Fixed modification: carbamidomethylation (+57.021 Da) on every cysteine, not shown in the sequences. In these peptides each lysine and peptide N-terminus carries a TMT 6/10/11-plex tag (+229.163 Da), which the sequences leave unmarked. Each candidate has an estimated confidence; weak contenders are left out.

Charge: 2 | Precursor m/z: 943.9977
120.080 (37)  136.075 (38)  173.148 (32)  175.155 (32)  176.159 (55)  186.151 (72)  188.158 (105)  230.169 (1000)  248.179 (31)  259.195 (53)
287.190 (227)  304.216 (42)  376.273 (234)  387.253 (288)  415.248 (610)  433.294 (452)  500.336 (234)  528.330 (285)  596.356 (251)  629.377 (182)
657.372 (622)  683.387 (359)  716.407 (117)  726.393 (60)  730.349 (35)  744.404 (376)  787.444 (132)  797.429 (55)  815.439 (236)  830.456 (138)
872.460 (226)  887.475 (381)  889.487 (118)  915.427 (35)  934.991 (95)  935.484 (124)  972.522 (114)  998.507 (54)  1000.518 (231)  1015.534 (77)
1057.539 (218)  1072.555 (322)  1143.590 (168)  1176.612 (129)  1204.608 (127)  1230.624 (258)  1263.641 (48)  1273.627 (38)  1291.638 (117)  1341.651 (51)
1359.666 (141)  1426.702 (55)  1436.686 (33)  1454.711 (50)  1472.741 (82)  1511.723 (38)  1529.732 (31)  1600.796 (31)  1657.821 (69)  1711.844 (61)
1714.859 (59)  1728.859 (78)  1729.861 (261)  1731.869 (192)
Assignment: GQLESAGQGFSYGK - 99%
Chemical formula: C78[13C]8H133N19[15N]2O26; Calculated monoisotopic mass: 1885.9940 Da; Explained intensity: 88%; Backbone bonds with an ion: 13 of 13; Peptide ends: one end was not made by the enzyme
Peak labels: 376.273 is y_1, 433.294 is y_2, 596.356 is y_3, 683.387 is y_4, 830.456 is y_5, 887.475 is y_6, 1015.534 is y_7, 1072.555 is y_8, 1143.590 is y_9, 1230.624 is y_10, 1359.666 is y_11, 1472.741 is y_12, 1600.796 is y_13, 287.190 is b_1, 415.248 is b_2, 528.330 is b_3, 657.372 is b_4, 744.404 is b_5, 815.439 is b_6, 872.460 is b_7, 1000.518 is b_8, 1057.539 is b_9, 1204.608 is b_10, 1291.638 is b_11, 1454.711 is b_12, 1511.723 is b_13, 998.507 is y_7-NH3, 1341.651 is y_11-H2O, 726.393 is b_5-H2O, 797.429 is b_6-H2O, 1273.627 is b_11-H2O, 1436.686 is b_12-H2O, 259.195 is a_1, 387.253 is a_2, 500.336 is a_3, 629.377 is a_4, 716.407 is a_5, 787.444 is a_6, 972.522 is a_8, 1176.612 is a_10, 1263.641 is a_11, 1426.702 is a_12, 934.991 is p-H2O^2, 935.484 is p-NH3^2, 120.080 is imm F, 136.075 is imm Y, 230.169 is intact tag

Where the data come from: The protease used was trypsin. Which fragmentation method? HCD.